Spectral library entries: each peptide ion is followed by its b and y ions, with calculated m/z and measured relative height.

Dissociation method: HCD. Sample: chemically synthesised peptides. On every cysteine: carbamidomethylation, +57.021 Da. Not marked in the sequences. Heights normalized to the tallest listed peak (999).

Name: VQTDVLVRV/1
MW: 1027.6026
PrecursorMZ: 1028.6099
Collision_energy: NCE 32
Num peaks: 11
228.134 80 b2
274.187 40 y2
444.209 120 b4
486.340 110 y4
543.277 130 b5
585.408 559 y5
656.361 130 b6
700.435 40 y6
755.430 30 b7
911.531 140 b8
929.541 999 y8

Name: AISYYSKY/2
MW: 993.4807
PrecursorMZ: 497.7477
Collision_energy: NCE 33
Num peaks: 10
182.081 699 y1
185.128 769 b2
272.160 180 b3
310.176 839 y2
362.171 40 y5(2+)
397.208 889 y3
560.271 799 y4
723.335 250 y5
810.367 999 y6
923.451 30 y7

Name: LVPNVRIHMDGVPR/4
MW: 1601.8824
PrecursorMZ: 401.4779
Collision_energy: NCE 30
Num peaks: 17
175.119 70 y1
213.160 120 b2
272.172 140 y2
337.668 30 y6(2+)
406.198 50 y7(2+)
428.262 500 y4
462.740 20 y8(2+)
464.251 999 y12(3+)
530.808 10 b9(2+)
540.790 80 y9(2+)
543.289 400 y5
590.324 260 y10(2+)
647.346 879 y11(2+)
674.329 250 y6
695.872 90 y12(2+)
811.388 30 y7
924.472 20 y8

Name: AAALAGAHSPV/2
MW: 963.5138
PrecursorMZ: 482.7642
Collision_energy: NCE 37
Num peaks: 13
118.086 30 y1
143.081 999 b2
214.119 999 b3
215.139 230 y2
302.171 100 y3
327.203 100 b4
398.240 30 b5
439.230 110 y4
510.267 20 y5
567.289 110 y6
638.326 320 y7
751.410 60 y8
822.447 40 y9